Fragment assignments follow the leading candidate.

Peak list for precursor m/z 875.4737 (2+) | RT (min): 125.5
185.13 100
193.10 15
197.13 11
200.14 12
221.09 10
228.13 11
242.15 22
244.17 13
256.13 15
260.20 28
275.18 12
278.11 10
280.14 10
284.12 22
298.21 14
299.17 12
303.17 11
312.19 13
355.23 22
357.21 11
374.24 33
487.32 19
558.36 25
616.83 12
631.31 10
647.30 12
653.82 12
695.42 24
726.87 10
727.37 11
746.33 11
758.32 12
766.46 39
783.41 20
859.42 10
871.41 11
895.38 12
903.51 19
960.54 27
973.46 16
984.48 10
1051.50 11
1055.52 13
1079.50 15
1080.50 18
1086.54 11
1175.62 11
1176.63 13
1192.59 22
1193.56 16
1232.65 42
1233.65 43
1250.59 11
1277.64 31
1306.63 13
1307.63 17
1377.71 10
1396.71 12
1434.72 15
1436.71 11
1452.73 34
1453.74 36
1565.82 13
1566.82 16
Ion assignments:
- 185.13: b2
- 193.10: int(GY-CO)
- 200.14: int(LN-CO)
- 221.09: int(GY)
- 228.13: int(LN)
- 260.20: y2
- 278.11: int(GYG)
- 280.14: int(AHA)
- 298.21: b3
- 299.17: int(ALN)
- 355.23: b4
- 357.21: y3-NH3
- 374.24: y3
- 487.32: y4
- 558.36: y5
- 616.83: y12++
- 695.42: y6
- 726.87: y14++
- 727.37: y14++ iso1
- 766.46: y7
- 783.41: y15++
- 903.51: y8
- 960.54: y9
- 1055.52: b11
- 1175.62: y11
- 1176.63: y11 iso1
- 1192.59: b12
- 1232.65: y12
- 1233.65: y12 iso1
- 1377.71: y13-H2O
- 1434.72: y14-H2O
- 1452.73: y14
- 1453.74: y14 iso1
- 1565.82: y15
- 1566.82: y15 iso1
Best hit: AILGYGSQGHAHALNLK
Confidence: 99%
Close rivals: none found
Chemical formula: C78H124N24O22; Calculated monoisotopic mass: 1748.9322 Da; Precursor error: +0.4 ppm; Backbone bonds with an ion: 13 of 16; Source protein: Ketol-acid reductoisomerase (NADP(+)) (ilvC, Q8KER7); Observed mass: 1748.933 Da; Termini: one end was not made by the enzyme; Stretches of unproven order: A1-I2, S7-Q8, L16-K17

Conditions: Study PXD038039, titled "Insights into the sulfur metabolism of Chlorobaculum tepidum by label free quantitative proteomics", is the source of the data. In terms of species, the sample is from Chlorobaculum tepidum TLS. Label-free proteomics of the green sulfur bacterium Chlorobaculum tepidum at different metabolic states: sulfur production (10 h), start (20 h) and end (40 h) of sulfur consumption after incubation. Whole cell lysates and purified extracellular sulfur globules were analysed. The digesting enzyme was trypsin. Fragmentation: HCD.